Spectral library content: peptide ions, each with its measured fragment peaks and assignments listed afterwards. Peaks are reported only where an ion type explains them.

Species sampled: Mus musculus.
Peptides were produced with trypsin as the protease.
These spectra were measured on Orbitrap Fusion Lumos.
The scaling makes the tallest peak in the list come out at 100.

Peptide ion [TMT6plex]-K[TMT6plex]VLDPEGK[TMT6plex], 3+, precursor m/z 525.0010
    230.170/11 = cleaved tag
    294.217/4 = b1²⁺
    330.200/3 = y4²⁺
    343.751/5 = b2²⁺
    376.275/3 = y1
    400.293/6 = b3²⁺
    433.297/7 = y2
    457.807/100 = b4²⁺
    518.998/2 = prec-H2O³⁺
    562.339/3 = y3
    570.854/2 = b6²⁺
    587.425/1 = b1
    641.382/1 = y4-H2O
    659.392/53 = y4
    686.497/1 = b2
    774.419/4 = y5
    887.502/2 = y6
    914.606/7 = b4
    986.570/1 = y7
Reliability: 99%

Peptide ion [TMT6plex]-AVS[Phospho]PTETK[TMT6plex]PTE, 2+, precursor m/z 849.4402
    230.170/19 = cleaved tag
    273.212/5 = a1
    301.207/13 = b1
    346.160/2 = y3
    372.280/4 = a2
    400.275/8 = b2
    459.312/2 = TK[TMT6plex] internal
    469.296/29 = b3-H3PO4
    627.876/13 = b8-H3PO4²⁺
    667.397/1 = b5-H3PO4
    667.860/1 = b8-H2O²⁺
    676.864/2 = b8²⁺
    685.407/1 = y4-H2O
    703.418/5 = y4
    726.926/3 = b10-H3PO4²⁺
    786.455/8 = y5-H2O
    787.445/1 = y5-NH3
    796.439/3 = b6-H3PO4
    800.452/100 = prec-H3PO4²⁺
    804.465/6 = y5
    840.435/4 = prec-H2O²⁺
    897.487/2 = b7-H3PO4
    915.497/2 = y6-H2O
    933.508/2 = y6
    1034.555/1 = y7
    1113.597/2 = y8-H2O
    1131.607/17 = y8
    1200.629/4 = y9-H3PO4
    1299.697/4 = y10-H3PO4
Reliability: 98%

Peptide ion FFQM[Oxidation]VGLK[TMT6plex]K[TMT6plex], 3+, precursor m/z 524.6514
    101.071/8 = Q immonium
    120.081/75 = F immonium
    230.170/21 = cleaved tag
    267.149/43 = a2
    276.101/4 = QM[Oxidation] internal
    276.134/8 = FQ internal
    295.144/11 = b2
    367.270/18 = y2²⁺
    376.276/17 = y1
    423.169/3 = FQM[Oxidation] internal
    423.203/10 = b3
    423.812/15 = y3²⁺
    426.605/3 = y7³⁺
    452.323/100 = y4²⁺
    501.857/62 = y5²⁺
    543.376/50 = y6-CH4SO²⁺
    570.237/5 = b4
    575.375/30 = y6²⁺
    607.405/40 = y7-CH4SO²⁺
    630.893/12 = y7-NH3²⁺
    639.404/16 = y7²⁺
    639.906/20 = y7²⁺ isotope
    680.940/5 = y8-CH4SO²⁺
    681.440/6 = y8-CH4SO²⁺ isotope
    712.937/2 = y8²⁺
    713.441/3 = y8²⁺ isotope
    903.638/3 = y4
Reliability: 99%

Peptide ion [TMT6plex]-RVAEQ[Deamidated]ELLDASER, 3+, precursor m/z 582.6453
    102.055/27 = E immonium
    158.092/8 = y1-NH3
    175.118/44 = y1
    193.639/9 = b1²⁺
    217.081/8 = SE internal
    230.170/55 = cleaved tag
    343.213/16 = b4²⁺
    391.193/8 = y3
    407.734/26 = b5²⁺
    462.230/100 = y4
    468.312/8 = b2-NH3
    472.255/71 = b6²⁺
    528.797/37 = b7²⁺
    539.349/15 = b3-NH3
    576.642/12 = prec-H2O³⁺
    576.976/20 = prec-H2O³⁺ isotope
    577.257/73 = y5
    585.340/21 = b8²⁺
    642.853/84 = b9²⁺
    643.354/91 = b9²⁺ isotope
    668.392/23 = b4-NH3
    678.370/16 = b10²⁺
    690.341/57 = y6
    712.883/6 = b11-H2O²⁺
    713.383/8 = b11-H2O²⁺ isotope
    786.408/6 = b12²⁺
    786.909/10 = b12²⁺ isotope
    797.434/20 = b5-NH3
    803.425/24 = y7
    814.461/12 = b5
    915.510/8 = a6
    926.477/21 = b6-NH3
    932.468/15 = y8
    943.504/30 = b6
    1039.562/8 = b7-NH3
    1056.588/13 = b7
    1061.510/10 = y9
Reliability: 99%